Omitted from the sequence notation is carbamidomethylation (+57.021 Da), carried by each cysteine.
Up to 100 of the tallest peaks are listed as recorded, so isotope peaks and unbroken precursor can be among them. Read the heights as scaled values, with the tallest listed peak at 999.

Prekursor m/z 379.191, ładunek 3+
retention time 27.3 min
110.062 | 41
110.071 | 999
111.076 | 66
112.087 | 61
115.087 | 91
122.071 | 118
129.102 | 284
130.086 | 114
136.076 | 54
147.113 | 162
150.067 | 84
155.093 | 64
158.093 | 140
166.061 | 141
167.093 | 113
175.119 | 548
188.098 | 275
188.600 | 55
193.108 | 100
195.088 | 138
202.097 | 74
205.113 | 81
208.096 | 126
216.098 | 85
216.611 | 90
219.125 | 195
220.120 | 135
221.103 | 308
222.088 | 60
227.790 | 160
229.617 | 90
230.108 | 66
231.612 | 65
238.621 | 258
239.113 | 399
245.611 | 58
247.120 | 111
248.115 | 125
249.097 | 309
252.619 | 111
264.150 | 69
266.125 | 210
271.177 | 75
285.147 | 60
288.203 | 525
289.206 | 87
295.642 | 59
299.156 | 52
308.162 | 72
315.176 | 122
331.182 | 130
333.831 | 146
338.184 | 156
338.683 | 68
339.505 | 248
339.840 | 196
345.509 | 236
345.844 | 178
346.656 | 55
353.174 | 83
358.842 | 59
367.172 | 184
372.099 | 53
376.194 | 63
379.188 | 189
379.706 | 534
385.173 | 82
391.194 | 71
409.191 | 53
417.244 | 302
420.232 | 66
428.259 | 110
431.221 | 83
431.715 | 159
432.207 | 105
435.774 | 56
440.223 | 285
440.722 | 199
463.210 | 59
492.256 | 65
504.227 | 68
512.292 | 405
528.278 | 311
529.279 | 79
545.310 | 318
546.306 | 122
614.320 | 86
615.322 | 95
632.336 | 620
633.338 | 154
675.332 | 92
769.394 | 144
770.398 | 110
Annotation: H immonium 110.071, H immonium M+1 111.076, R-17 immonium 112.087, y(1)-17 158.093, y(1) 175.119, internal-SQ 216.098, b(2)-18 221.103, b(2) 239.113, b(4)(2+) 252.619, y(4)-18(2+) 264.150, internal-HQ 266.125, y(2)-17 271.177, y(2) 288.203, y(2) M+1 289.206, y(5)-17(2+) 308.162, y(8)(3+) 345.509, y(8)(3+) M+1 345.844, b(3) 367.172, y(6)-18(2+) 376.194, p(3+) 379.188, y(3) 417.244, y(7)-18(2+) 440.223, y(7)-18(2+) M+1 440.722, b(4) 504.227, y(4)-17 528.278, y(4)-17 M+1 529.279, y(5)-18 614.320, y(5) 632.336, y(5) M+1 633.338, y(6) 769.394, y(6) M+1 770.398
Likeliest peptide: THQHSQELR
Certainty: 0.99
Other possibilities: none close
PTMs: none | Monoisotopic mass: 1134.5530 Da | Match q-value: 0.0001 | Protein's organism: Mus musculus | Measured neutral mass: 1134.551 Da

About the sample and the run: Sampled organism(s): Mus musculus. Proteins were cut into peptides with trypsin. The mass spectrometer used was Orbitrap Exploris 480, with HCD as the fragmentation method.